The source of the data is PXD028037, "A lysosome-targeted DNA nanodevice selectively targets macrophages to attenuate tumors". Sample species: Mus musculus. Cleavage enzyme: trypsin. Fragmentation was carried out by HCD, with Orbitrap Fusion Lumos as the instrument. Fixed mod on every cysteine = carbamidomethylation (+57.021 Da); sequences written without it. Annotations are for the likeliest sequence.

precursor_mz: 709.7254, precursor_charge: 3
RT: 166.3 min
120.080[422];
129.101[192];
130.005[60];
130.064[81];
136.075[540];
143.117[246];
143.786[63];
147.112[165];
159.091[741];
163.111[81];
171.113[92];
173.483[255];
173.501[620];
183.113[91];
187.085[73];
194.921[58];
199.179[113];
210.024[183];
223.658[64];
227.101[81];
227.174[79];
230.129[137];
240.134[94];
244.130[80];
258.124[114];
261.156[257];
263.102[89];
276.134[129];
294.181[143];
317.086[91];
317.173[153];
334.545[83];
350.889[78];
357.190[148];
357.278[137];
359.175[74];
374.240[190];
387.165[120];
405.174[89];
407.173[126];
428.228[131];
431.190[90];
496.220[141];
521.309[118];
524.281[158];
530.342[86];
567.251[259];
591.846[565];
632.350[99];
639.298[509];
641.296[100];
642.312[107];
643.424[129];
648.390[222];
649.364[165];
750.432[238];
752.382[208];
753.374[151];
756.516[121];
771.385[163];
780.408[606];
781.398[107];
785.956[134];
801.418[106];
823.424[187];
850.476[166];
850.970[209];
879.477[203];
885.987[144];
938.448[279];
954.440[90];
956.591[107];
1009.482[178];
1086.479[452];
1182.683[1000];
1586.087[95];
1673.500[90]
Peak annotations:
120.080: F immonium
129.101: y1-H2O+
143.117: a2+
147.112: y1+
159.091: W immonium
171.113: b2+
276.134: AGF internal
357.190: b3+
387.165: WAE internal
405.174: EAGF internal
428.228: b4+
530.342: y4+
591.846: y10++
643.424: y5+
648.390: y11++
750.432: y13++
756.516: y6+
785.956: y14++
850.476: y15++
850.970: y15++ isotope
885.987: y16++
956.591: y8+
1182.683: y10+
Peptide matches:
1. AVWAEAGFLPEAELLNLRK [99%]
Calculated monoisotopic mass: 2126.1524 Da; Explained intensity: 38%; Protein match: Transketolase (Tkt, P40142); Termini: one end was not made by the enzyme; Order not shown by the fragments: A1-V2, G7-F8, P10-E11, A12-E13, N16-R18